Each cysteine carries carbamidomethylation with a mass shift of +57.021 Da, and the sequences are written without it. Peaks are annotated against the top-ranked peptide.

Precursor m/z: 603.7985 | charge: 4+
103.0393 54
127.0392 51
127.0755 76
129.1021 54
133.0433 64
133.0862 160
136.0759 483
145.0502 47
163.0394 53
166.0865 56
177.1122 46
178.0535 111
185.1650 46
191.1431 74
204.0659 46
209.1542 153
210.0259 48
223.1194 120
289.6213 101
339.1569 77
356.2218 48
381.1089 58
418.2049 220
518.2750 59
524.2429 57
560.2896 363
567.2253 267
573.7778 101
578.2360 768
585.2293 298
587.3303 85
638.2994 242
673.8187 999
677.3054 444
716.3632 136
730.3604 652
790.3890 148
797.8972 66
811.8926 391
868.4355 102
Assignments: {"C(cam) immonium": 133.0433, "Y immonium": 136.0759, "y5++": 289.6213, "y6++": 339.1569, "y4": 418.2049, "b9++": 524.2429, "y10-H2O++": 560.2896, "b10++": 573.7778, "y5": 578.2360, "b11++": 638.2994, "b12++": 673.8187, "y6": 677.3054, "b13++": 730.3604, "y7": 790.3890, "b14++": 811.8926, "b15++": 868.4355}
Rank 1: NQHLCGSHLVEALYLVCGERG
Match probability: 0.90
Also possible: none
Modified residues: only the fixed ones
Intensity explained: 70%
Bonds covered: 9 of 20
Precursor neutral mass: 2411.165 Da
Order taken from the database: N1-L9, G18-G21

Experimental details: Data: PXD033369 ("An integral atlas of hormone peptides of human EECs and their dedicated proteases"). This one is from Homo sapiens. Recorded for this sample: genotype: CPE knockout. The peptides were not produced by a protease digestion step. Acquired on Orbitrap Exploris 480.